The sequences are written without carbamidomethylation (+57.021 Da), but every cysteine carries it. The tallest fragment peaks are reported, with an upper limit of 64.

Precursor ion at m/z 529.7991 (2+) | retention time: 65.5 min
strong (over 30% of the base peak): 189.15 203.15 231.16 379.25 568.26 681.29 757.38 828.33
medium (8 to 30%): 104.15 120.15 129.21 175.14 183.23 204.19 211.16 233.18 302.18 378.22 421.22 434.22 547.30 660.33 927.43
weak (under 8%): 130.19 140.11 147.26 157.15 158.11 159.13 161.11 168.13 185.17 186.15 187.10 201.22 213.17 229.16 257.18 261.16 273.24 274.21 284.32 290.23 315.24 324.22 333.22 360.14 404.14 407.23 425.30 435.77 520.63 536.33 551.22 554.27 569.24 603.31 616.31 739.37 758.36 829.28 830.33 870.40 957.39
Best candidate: MGLPLLTEGK 99%
Mods: none | Elemental formula: C47H83N11O14S | Precursor error: -0.5 ppm
Matched peaks:
757.38 y7
379.25 y7²⁺
189.15 b2
547.30 y5
302.18 b3
927.43 y9
434.22 y4
660.33 y6
129.21 y1-H2O
758.36 y7 M+1
333.22 y3
739.37 y7-H2O
435.77 y8²⁺
161.11 a2
147.26 y1
187.10 y2-NH3
870.40 y8
315.24 y3-H2O

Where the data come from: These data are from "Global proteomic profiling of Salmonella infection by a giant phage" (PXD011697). Source species: Salmonella phage SPN3US. The study asks whether mass spectrometry can characterise the proteome of the giant Salmonella phage SPN3US during liquid infection of Salmonella Typhimurium. Cultures were infected with phage or mock-infected with buffer and sampled at several time points after infection. Whole-cell proteins were separated by SDS-PAGE and each lane was cut into slices for LC-MS/MS. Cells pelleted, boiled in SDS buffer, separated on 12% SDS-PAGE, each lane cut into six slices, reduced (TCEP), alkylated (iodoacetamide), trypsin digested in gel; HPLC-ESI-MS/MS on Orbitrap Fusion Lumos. Experimental condition: material: cells; medium: M9CA medium with glucose. The protein sample was treated with trypsin for digestion. Instrument used: Orbitrap Fusion Lumos. MS2 resolution: low (0.5 m/z tolerance).